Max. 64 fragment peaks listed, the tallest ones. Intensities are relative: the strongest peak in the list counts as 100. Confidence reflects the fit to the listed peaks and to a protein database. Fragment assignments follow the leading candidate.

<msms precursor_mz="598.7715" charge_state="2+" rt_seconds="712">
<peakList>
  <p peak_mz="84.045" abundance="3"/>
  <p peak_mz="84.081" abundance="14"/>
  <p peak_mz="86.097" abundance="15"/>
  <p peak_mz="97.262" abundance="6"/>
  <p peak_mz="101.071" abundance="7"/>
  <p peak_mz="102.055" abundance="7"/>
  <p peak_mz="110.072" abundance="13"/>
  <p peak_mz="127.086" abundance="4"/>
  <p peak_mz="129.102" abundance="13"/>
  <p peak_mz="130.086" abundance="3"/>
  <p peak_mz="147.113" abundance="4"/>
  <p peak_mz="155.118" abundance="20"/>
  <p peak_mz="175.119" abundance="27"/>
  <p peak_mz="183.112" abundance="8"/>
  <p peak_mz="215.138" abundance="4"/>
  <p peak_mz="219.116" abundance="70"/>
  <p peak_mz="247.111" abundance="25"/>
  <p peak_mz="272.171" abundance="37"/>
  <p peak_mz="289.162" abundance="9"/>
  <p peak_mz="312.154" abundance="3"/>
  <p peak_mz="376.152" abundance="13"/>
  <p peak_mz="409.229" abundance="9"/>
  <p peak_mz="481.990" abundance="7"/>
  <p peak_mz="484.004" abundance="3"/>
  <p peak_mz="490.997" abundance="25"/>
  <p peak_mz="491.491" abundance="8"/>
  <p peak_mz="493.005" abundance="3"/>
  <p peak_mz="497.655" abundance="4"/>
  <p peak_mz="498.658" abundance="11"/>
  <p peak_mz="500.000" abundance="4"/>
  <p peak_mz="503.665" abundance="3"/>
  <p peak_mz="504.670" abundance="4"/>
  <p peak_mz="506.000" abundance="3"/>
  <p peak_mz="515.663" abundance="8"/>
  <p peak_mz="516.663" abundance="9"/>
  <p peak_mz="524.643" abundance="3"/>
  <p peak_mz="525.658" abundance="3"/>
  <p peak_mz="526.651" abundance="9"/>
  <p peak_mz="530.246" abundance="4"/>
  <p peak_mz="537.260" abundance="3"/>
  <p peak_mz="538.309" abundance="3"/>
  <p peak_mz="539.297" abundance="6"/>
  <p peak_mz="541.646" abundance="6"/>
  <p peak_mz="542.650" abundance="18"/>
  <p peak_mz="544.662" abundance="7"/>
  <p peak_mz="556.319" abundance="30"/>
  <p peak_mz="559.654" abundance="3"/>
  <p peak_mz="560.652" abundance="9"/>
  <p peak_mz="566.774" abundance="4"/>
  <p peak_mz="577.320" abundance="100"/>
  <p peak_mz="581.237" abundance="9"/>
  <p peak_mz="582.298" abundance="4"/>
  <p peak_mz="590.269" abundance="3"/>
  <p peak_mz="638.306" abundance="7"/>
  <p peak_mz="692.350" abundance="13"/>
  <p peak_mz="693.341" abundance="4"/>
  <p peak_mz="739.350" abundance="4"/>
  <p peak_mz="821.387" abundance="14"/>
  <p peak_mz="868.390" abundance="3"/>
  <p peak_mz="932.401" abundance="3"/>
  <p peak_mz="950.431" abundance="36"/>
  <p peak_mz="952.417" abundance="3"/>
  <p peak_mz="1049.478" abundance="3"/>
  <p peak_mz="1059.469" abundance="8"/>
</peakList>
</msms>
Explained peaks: 175.119 [y_1 +R]; 272.171 [y_2 +P]; 409.229 [y_3 +H]; 577.320 [y_5 +PA]; 289.162 [y_5++]; 692.350 [y_6 +D]; 821.387 [y_7 +E]; 950.431 [y_8 +E]; 247.111 [b_2 +M(+15.99)V]; 376.152 [b_3 +E]; 183.112 [b_2-CH4SO]; 312.154 [b_3-CH4SO]; 219.116 [a_2]; 566.774 [p-CH4SO++]; 84.045 [immonium E-H2O]; 102.055 [immonium E]; 110.072 [immonium H]
Possible identities:
#1 M(+15.99)VEEDPAHPR (0.99)
Mods: oxidation on M1 | Elemental formula: C49H77N15O18S | Monoisotopic mass: 1195.5292 Da | Backbone bonds with an ion: 7 of 9 | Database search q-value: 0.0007 | Precursor neutral mass: 1195.528 Da

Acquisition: Digestion of the proteins employed trypsin. Fragmentation technique: HCD.